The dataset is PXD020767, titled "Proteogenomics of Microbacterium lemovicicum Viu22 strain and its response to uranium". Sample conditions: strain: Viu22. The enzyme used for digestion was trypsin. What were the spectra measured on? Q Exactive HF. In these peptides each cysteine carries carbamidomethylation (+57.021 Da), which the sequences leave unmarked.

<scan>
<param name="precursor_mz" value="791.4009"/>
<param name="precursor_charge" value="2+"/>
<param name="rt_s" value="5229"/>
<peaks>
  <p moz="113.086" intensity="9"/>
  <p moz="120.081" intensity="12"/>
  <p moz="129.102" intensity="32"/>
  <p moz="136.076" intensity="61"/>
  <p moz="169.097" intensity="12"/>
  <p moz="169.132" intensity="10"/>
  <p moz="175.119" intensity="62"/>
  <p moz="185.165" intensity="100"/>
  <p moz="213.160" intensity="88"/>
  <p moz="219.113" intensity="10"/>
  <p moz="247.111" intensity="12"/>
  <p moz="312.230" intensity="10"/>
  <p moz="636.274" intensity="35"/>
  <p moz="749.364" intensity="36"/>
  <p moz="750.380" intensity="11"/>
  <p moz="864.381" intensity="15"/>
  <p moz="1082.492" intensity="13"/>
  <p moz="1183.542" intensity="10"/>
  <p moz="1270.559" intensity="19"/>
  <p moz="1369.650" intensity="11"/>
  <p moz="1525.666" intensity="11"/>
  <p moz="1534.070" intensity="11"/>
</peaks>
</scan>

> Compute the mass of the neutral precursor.
It comes to 1580.787 Da, via (m/z − 1.00728) × 2.

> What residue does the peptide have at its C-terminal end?
R, arginine.

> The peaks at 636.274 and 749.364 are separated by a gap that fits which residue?
A gap of 113.090 fits leucine or isoleucine (L/I), residue mass 113.084.

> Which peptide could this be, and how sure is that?
LVVSTFADIGSGMER
Match confidence: confident, 99%

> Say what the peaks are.
175.119	y1
636.274	y6
749.364	y7
864.381	y8
1082.492	y10
1183.542	y11
1270.559	y12
1369.650	y13
213.160	b2
312.230	b3
185.165	a2
219.113	int(FA)
120.081	imm F

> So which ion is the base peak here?
At m/z 185.165: a2, corresponding to the first 2 residues (LV), charge 1+, minus CO.

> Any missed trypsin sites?
No missed sites.